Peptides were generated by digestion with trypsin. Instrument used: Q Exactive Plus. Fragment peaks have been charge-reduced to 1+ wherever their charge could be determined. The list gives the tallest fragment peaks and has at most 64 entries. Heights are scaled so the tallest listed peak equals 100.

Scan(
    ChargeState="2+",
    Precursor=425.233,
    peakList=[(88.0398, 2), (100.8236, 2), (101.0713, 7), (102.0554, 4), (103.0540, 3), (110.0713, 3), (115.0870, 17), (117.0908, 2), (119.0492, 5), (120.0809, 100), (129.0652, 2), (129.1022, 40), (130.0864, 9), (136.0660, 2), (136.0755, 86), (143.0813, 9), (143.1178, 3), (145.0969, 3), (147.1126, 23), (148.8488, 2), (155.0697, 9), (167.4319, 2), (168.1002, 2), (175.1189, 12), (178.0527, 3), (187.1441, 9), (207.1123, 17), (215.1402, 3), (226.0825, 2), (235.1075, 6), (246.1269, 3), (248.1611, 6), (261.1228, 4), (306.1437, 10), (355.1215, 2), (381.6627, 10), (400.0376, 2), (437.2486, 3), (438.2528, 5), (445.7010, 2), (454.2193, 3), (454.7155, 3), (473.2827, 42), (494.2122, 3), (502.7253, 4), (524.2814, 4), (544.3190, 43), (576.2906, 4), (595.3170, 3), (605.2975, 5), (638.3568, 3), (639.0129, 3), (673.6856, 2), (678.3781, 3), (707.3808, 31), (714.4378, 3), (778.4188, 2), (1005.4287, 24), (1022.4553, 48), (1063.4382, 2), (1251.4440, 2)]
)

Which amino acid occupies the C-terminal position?
R, that is, arginine.

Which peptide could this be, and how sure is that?
AAYAGLQR (firm)

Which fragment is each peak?
* 175.1189 = y1
* 473.2827 = y4
* 544.3190 = y5
* 707.3808 = y6
* 778.4188 = y7
* 143.0813 = b2
* 306.1437 = b3
* 115.0870 = a2
* 101.0713 = immonium Q
* 136.0755 = immonium Y